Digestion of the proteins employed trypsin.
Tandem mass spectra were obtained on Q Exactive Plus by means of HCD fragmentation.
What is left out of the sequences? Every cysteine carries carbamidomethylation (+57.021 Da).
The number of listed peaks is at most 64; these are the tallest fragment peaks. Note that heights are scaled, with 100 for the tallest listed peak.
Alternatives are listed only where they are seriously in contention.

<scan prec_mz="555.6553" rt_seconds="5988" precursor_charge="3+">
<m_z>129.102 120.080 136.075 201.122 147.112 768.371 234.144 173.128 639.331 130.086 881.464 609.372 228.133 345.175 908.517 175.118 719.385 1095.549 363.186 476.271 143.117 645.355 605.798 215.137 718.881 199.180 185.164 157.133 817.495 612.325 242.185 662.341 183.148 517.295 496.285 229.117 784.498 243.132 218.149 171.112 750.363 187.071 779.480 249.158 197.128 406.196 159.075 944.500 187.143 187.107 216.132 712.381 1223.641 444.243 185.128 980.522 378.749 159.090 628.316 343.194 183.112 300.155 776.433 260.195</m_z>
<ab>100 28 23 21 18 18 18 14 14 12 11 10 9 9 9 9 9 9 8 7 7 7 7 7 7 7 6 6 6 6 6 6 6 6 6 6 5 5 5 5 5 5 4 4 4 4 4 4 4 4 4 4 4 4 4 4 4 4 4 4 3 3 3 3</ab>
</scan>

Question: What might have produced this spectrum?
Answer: IKTVKDVIEYIESK (confident)

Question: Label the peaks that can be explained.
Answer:
ion	m/z
y1-H2O	129.102
y1-NH3	130.086
Y immonium	136.075
y1	147.112
y2-H2O	216.132
y2	234.144
b2	242.185
internal-VKD	343.194
y3-H2O	345.175
y3	363.186
internal-IEY	406.196
internal-TVKD	444.243
y4	476.271
y10++	612.325
y5	639.331
y12++	712.381
y6-H2O	750.363
y6	768.371
y13++	776.433
b7	784.498
y7	881.464
y8	980.522
y9	1095.549
y10	1223.641

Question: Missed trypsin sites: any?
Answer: The count is 2, after K2 and K5.

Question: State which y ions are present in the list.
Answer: y1, y2, y3, y4, y5, y6, y7, y8, y9, y10, y12 and y13.

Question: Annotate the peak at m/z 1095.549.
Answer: m/z 1095.549 corresponds to y9, i.e. the last 9 residues (DVIEYIESK), charge 1+.